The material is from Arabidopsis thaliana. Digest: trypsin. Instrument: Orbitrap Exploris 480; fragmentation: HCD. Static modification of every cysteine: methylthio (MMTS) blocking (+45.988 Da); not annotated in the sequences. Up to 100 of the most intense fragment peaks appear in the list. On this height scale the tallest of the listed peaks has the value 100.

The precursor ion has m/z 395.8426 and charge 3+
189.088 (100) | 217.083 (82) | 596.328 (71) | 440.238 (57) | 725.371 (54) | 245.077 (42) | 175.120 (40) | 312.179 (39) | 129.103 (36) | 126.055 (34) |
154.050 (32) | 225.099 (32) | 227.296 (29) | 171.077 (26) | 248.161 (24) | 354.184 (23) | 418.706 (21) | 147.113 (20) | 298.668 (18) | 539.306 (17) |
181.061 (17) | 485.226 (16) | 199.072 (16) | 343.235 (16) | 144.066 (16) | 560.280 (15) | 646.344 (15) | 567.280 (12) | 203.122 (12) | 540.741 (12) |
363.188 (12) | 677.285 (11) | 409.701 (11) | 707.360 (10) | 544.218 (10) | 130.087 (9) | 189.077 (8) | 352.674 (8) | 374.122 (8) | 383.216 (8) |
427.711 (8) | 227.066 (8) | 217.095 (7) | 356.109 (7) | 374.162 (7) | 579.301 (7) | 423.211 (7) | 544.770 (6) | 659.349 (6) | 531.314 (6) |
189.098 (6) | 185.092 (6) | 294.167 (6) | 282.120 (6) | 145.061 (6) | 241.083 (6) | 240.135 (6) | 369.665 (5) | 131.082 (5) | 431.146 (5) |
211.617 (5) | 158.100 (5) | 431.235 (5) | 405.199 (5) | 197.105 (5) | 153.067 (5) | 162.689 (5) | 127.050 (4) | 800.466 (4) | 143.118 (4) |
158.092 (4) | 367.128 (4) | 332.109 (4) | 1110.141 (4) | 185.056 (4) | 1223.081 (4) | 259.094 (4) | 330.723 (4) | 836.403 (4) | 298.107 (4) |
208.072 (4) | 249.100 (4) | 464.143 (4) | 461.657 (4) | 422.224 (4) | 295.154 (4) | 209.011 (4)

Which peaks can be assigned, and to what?
175.120 → y_1
312.179 → y_2
440.238 → y_3
539.306 → y_4
596.328 → y_5
298.668 → y_5²⁺
725.371 → y_6
363.188 → y_6²⁺
427.711 → y_7²⁺
485.226 → y_8²⁺
217.083 → b_2
332.109 → b_3
158.092 → y_1-NH3
294.167 → y_2-H2O
295.154 → y_2-NH3
422.224 → y_3-H2O
423.211 → y_3-NH3
579.301 → y_5-NH3
707.360 → y_6-H2O
354.184 → y_6-H2O²⁺
836.403 → y_7-H2O
418.706 → y_7-H2O²⁺
540.741 → y_9-H2O²⁺
199.072 → b_2-H2O
189.088 → a_2
227.066 → internal ED-H2O
241.083 → internal EE-H2O
245.077 → internal ED
259.094 → internal EE
356.109 → internal EDE-H2O
374.122 → internal EDE

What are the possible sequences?
SEDEEGVQHR
Match confidence: 99%

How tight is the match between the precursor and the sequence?
The computed m/z is 395.8425; the error is therefore +0.1 ppm.

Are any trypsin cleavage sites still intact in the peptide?
It has none.

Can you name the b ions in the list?
b2 and b3.